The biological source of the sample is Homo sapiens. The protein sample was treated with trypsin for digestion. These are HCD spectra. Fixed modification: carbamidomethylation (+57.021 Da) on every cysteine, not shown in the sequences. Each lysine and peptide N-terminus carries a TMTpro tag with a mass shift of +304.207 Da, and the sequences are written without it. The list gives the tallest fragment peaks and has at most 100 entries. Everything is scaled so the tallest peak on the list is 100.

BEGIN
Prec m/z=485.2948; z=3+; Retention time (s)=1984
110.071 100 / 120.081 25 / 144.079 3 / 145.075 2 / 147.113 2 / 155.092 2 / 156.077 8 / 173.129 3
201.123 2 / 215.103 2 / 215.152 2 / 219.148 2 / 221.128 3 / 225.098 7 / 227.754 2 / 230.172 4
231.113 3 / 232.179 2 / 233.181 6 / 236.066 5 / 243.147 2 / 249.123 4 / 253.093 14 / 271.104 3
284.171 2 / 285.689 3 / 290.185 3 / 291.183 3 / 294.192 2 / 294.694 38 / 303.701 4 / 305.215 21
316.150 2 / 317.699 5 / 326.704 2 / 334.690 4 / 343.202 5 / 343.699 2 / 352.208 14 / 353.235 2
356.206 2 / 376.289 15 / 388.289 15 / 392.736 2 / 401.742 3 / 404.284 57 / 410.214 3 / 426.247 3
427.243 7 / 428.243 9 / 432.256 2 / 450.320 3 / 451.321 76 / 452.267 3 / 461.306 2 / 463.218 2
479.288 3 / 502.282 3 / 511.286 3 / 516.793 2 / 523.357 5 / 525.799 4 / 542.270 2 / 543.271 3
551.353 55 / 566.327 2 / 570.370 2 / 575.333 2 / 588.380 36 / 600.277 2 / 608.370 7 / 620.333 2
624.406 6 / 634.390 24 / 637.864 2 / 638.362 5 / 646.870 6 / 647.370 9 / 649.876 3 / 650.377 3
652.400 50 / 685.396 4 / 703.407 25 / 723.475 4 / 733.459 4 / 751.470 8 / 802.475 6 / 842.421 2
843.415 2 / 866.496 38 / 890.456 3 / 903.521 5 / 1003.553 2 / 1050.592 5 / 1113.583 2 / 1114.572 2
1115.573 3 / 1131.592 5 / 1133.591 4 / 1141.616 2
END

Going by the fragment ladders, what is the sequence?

The neutral mass of the precursor (m/z 485.2948, 3+) is 1452.863 Da.

y series, reading in from the C-terminus, initial value water plus a proton (19.018):
y1 451.321: +432.303 = K(+304.21)
y2 588.380: +137.059 = H
y3 703.407: +115.027 = D
y4 802.475: +99.068 = V
y5 903.521: +101.046 = T
y6 1050.592: +147.071 = F
Going from the last y ion to the whole peptide (MH+): 403.28 = V with the terminal +304.21

Series: b; read from: N-terminus; start: a proton (1.007):
b1 404.284: +403.277 = V with the terminal +304.21
b2 551.353: +147.069 = F
b3 652.400: +101.047 = T
b4 751.470: +99.070 = V
b5 866.496: +115.026 = D
b6 1003.553: +137.057 = H
What is left from the last b ion to MH+ less water: 432.31 = K(+304.21)

The matching peptide is VFTVDHK; 1452.859 Da is its calculated mass.

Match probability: 0.99
Assignments:
  451.32 y1
  588.38 y2
  294.69 y2²⁺
  703.41 y3
  352.21 y3²⁺
  802.48 y4
  401.74 y4²⁺
  903.52 y5
  452.27 y5²⁺
  1050.59 y6
  525.80 y6²⁺
  404.28 b1
  551.35 b2
  652.40 b3
  751.47 b4
  866.50 b5
  1003.55 b6
  502.28 b6²⁺
  570.37 y2-H2O
  685.40 y3-H2O
  343.20 y3-H2O²⁺
  392.74 y4-H2O²⁺
  516.79 y6-H2O²⁺
  634.39 b3-H2O
  733.46 b4-H2O
  376.29 a1
  523.36 a2
  624.41 a3
  723.48 a4
  479.29 parent-H2O³⁺
  173.13 internal TV-CO
  201.12 internal TV
  215.10 internal VD
  221.13 internal FT-CO
  225.10 internal DH-CO
  231.11 internal FT-H2O
  249.12 internal FT
  253.09 internal DH
  316.15 internal TVD
  463.22 internal FTVD
  110.07 imm(H)
  120.08 imm(F)
  305.22 tag ion